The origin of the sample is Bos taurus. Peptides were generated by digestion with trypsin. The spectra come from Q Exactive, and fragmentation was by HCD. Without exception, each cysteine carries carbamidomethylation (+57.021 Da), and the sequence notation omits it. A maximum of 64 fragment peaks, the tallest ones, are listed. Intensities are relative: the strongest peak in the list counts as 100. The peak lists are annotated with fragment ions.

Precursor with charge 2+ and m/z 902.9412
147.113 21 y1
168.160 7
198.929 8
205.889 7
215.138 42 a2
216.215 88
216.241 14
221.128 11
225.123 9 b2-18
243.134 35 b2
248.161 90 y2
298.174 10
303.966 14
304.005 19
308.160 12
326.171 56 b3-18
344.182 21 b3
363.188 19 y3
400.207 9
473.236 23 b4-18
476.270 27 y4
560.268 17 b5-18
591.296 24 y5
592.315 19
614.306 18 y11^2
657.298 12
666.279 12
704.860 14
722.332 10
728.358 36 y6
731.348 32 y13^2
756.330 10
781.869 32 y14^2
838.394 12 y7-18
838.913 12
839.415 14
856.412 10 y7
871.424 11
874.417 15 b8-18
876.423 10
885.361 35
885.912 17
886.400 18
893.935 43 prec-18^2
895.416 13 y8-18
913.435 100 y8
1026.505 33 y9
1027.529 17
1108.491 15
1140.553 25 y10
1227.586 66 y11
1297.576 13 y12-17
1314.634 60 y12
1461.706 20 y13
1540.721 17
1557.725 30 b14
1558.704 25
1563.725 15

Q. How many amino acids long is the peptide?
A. Its length is 16 residues.

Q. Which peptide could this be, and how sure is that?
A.
1. ELTFSSNIGQHDLDTK (confidence 99%)

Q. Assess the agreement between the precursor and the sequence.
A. The theoretical m/z is 902.9392, which gives an error of +2.2 ppm.

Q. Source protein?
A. Translation initiation factor IF-3, mitochondrial (MTIF3, Q32KZ1), residues 155 to 170.

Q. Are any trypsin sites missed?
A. None present.

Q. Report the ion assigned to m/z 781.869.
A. Assignment for m/z 781.869: y14^2, i.e. the last 14 residues (TFSSNIGQHDLDTK), charge 2+.